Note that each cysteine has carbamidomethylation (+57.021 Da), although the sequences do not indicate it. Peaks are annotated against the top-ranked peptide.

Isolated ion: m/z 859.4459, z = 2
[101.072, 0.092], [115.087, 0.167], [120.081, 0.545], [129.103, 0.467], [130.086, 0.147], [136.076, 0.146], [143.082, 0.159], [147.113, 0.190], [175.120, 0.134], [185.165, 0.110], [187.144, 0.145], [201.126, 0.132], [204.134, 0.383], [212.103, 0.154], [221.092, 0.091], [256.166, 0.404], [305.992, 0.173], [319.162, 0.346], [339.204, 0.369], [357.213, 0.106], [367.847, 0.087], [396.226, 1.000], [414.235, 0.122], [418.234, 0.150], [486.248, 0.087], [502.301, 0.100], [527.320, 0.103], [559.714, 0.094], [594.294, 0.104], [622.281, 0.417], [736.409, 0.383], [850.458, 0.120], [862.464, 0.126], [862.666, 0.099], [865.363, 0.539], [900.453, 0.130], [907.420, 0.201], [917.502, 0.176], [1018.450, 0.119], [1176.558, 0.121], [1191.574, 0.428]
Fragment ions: 147.113 [y1] | 204.134 [y2] | 319.162 [y3] | 418.234 [y4] | 907.420 [y8] | 1191.574 [y11] | 143.082 [b1] | 256.166 [b2] | 357.213 [b3] | 414.235 [b4] | 527.320 [b5] | 129.103 [y1-H2O] | 130.086 [y1-NH3] | 1018.450 [y9-NH3] | 339.204 [b3-H2O] | 396.226 [b4-H2O] | 115.087 [a1] | 101.072 [imm. Q]
Ranked matches: {"[Carbamyl]-VITGIGVQTCEVVDGK": "90%"}
Modifications: carbamylation on the N-terminus | Species: Clostridioides difficile | Order taken from the database: G6-Q8, T9-V12

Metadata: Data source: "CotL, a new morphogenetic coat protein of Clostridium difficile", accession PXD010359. Sample source (organism): Clostridioides difficile 630. Sample details: strain: 630; material: spores; extract: total spore proteins, urea 8 M. Digestion of the proteins employed trypsin. Spectra were acquired by HCD fragmentation; the instrument was Q Exactive HF.